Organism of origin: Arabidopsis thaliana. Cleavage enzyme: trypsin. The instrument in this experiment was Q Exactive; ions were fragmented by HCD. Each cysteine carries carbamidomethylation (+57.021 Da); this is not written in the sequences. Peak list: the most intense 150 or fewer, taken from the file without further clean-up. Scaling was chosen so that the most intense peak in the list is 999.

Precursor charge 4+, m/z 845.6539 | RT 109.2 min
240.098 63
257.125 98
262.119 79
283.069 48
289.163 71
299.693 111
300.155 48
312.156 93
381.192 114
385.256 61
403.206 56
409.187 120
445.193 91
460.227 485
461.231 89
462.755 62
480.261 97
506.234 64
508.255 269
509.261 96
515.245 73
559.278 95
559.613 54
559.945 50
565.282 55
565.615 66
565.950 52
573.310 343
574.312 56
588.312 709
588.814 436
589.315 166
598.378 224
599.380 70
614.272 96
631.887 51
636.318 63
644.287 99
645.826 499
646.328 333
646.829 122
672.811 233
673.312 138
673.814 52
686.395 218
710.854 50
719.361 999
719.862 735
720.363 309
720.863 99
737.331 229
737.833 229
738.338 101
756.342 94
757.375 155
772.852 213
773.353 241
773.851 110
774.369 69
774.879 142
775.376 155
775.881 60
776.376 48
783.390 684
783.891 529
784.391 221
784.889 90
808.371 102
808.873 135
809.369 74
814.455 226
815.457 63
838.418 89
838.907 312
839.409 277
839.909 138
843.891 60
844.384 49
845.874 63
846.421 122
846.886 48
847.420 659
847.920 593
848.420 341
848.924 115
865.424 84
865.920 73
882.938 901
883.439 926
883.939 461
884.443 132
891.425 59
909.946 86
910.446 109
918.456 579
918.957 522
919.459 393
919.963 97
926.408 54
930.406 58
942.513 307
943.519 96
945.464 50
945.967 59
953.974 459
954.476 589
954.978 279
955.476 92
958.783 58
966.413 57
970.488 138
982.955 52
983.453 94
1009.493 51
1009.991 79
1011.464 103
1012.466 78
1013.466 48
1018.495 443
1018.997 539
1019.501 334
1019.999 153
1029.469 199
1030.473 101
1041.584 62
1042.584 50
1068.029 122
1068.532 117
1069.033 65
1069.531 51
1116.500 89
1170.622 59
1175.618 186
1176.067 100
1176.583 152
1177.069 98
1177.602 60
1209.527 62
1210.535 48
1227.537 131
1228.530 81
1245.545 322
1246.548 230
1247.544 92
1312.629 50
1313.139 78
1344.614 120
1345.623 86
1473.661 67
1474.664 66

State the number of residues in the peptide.
31 residues long.

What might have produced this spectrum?
GFGFVTM[Oxidation]SSVSEVEAAAQQFN[Deamidated]GYELDGRPLR
Reliability: 99%
Other candidates: none close

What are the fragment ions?
y3	385.256
y5	598.378
y5 2+	299.693
y10	1175.618
y10 2+	588.312
y11 2+	645.826
y12 2+	719.361
y13 2+	783.390
y14 2+	847.420
y14 3+	565.282
y15 2+	882.938
y16 2+	918.456
y17 2+	953.974
y17 3+	636.318
y18 2+	1018.495
y19 2+	1068.029
y21 2+	1176.067
y24 2+	1312.629
b3	262.119
b4	409.187
b5	508.255
b7	756.342
b9	930.406
b10	1029.469
b11	1116.500
b12	1245.545
b13	1344.614
b14	1473.661
y13-NH3 2+	774.879
y14-H2O 2+	838.418
y14-NH3 2+	838.907
y16-NH3 2+	909.946
y17-NH3 2+	945.464
y18-H2O 2+	1009.493
y18-NH3 2+	1009.991
b10-H2O	1011.464
b12-H2O	1227.537
a4	381.192
a5	480.261
internal-QQ	257.125
internal-VEA	300.155
internal-SEVE	445.193
b5 isotope	509.261
y14 3+ isotope	565.615
y14 3+ 2nd isotope	565.950
y10 2+ isotope	588.814
y10 2+ 2nd isotope	589.315
y5 isotope	599.380
y11 2+ isotope	646.328
y11 2+ 2nd isotope	646.829
y12 2+ isotope	719.862
y12 2+ 2nd isotope	720.363
y12 2+ 3rd isotope	720.863
y13-NH3 2+ isotope	775.376
y13-NH3 2+ 2nd isotope	775.881
y13 2+ isotope	783.891
y13 2+ 2nd isotope	784.391
y13 2+ 3rd isotope	784.889
y14-NH3 2+ isotope	839.409
y14-NH3 2+ 2nd isotope	839.909
y14 2+ isotope	847.920
y14 2+ 2nd isotope	848.420
y14 2+ 3rd isotope	848.924
y15 2+ isotope	883.439
y15 2+ 2nd isotope	883.939
y15 2+ 3rd isotope	884.443
y16-NH3 2+ isotope	910.446
y16 2+ isotope	918.957
y16 2+ 2nd isotope	919.459
y16 2+ 3rd isotope	919.963
y17-NH3 2+ isotope	945.967
y17 2+ isotope	954.476
y17 2+ 2nd isotope	954.978
y17 2+ 3rd isotope	955.476
b10-H2O isotope	1012.466
b10-H2O 2nd isotope	1013.466
y18 2+ isotope	1018.997
y18 2+ 2nd isotope	1019.501
y18 2+ 3rd isotope	1019.999
b10 isotope	1030.473
y19 2+ isotope	1068.532
y19 2+ 2nd isotope	1069.033
y19 2+ 3rd isotope	1069.531
b12-H2O isotope	1228.530
b12 isotope	1246.548
b12 2nd isotope	1247.544
y24 2+ isotope	1313.139
b13 isotope	1345.623
b14 isotope	1474.664